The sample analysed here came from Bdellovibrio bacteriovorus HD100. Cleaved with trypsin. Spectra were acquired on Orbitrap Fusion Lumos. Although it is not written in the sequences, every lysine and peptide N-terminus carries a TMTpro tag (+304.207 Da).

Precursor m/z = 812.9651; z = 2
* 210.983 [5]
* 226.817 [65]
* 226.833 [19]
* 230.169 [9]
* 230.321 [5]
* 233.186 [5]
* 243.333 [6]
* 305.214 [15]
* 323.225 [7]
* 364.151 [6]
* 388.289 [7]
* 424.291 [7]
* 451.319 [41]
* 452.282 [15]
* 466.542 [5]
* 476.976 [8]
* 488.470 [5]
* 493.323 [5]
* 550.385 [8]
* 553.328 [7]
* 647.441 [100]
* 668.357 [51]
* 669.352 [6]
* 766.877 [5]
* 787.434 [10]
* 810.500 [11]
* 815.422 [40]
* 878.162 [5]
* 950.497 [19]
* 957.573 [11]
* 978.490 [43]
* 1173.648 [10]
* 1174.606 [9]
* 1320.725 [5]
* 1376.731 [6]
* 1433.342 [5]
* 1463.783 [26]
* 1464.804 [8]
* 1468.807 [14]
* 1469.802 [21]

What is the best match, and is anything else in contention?
FTDFYPVK (near certain)

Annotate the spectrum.
  305.214 whole tag
  364.151 int(TDF)
  424.291 a1
  451.319 y1
  452.282 b1
  550.385 y2
  553.328 b2
  647.441 y3
  668.357 b3
  787.434 a4
  810.500 y4
  815.422 b4
  950.497 a5
  957.573 y5
  978.490 b5
  1173.648 y7
  1174.606 b7

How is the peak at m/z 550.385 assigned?
m/z 550.385 is labelled y2, which refers to the last 2 residues (VK), charge 1+.

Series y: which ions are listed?
y1, y2, y3, y4, y5 and y7.

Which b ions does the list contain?
b1, b2, b3, b4, b5 and b7.

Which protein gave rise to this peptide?
Uncharacterized protein (Bd1177, Q6MNR1), residues 175 to 182.